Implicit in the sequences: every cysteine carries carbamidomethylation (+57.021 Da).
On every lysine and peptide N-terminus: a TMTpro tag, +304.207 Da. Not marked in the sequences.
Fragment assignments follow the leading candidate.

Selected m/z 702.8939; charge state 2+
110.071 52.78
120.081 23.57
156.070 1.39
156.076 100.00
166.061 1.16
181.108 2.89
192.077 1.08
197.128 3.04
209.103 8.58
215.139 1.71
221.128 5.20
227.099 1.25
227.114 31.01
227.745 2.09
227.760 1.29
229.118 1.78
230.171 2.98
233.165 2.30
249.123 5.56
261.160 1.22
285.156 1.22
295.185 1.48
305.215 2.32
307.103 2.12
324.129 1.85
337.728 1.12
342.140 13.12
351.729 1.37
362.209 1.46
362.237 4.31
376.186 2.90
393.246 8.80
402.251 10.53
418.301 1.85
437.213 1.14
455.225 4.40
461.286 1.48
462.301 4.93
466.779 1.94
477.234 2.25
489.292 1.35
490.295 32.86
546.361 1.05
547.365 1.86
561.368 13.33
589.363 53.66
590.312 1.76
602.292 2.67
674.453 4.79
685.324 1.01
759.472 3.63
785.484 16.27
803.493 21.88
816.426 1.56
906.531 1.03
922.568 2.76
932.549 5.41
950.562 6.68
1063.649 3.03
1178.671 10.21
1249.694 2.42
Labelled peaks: 156.076 -> y1, 227.114 -> y2, 342.140 -> y3, 455.225 -> y4, 602.292 -> y5, 816.426 -> y7, 362.237 -> b1, 490.295 -> b2, 589.363 -> b3, 803.493 -> b5, 950.562 -> b6, 1063.649 -> b7, 1178.671 -> b8, 209.103 -> y2-H2O, 324.129 -> y3-H2O, 437.213 -> y4-H2O, 685.324 -> y6-H2O, 785.484 -> b5-H2O, 932.549 -> b6-H2O, 462.301 -> a2, 561.368 -> a3, 922.568 -> a6, 197.128 -> internal-IT-H2O, 215.139 -> internal-IT, 221.128 -> internal-TF-CO, 229.118 -> internal-LD, 233.165 -> internal-FL-CO, 249.123 -> internal-TF, 261.160 -> internal-FL, 362.209 -> internal-ITF, 376.186 -> internal-FLD, 477.234 -> internal-TFLD, 110.071 -> immonium H, 120.081 -> immonium F, 305.215 -> cleaved tag
First choice: GQVITFLDAH [almost certain, 99%]
Modified residues: only the fixed ones; Formula: C58[13C]7H102N14[15N]2O18; Theoretical neutral mass: 1403.7734 Da; Peptide ends: one end was not made by the enzyme

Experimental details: Sample from Homo sapiens. Sample details: material: cells. Digestion: trypsin. MS2 fragmentation method: HCD.